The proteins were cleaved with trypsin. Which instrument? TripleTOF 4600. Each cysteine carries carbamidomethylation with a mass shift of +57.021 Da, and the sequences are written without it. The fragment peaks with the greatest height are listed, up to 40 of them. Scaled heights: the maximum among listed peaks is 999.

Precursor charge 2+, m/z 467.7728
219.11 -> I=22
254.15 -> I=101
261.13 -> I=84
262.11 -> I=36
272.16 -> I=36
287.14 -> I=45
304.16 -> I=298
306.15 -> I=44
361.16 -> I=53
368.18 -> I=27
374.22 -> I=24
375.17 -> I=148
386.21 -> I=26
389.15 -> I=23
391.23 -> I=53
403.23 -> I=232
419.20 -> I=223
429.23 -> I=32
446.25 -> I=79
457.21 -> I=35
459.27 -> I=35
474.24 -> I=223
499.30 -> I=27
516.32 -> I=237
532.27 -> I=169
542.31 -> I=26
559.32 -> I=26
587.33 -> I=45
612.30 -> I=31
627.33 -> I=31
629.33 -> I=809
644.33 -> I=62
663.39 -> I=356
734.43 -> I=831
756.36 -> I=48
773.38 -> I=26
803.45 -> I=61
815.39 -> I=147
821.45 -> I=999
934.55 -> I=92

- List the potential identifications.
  {"ISAFIVER": "99%"}

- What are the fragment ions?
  {"y7": 821.45, "y6": 734.43, "y5": 663.39, "y2": 304.16, "y4": 516.32, "y3": 403.23, "b3-H2O": 254.15, "y7-H2O": 803.45, "b3": 272.16, "parent-NH3++": 459.27, "y4-NH3": 499.30, "y3-NH3": 386.21}

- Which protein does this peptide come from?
  Complex I assembly factor ACAD9, mitochondrial (acad9.S, Q6DDF2), residues 243 to 250.

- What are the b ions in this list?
  b3.

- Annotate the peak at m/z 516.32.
  m/z 516.32 is y4: the last 4 residues (IVER), charge 1+.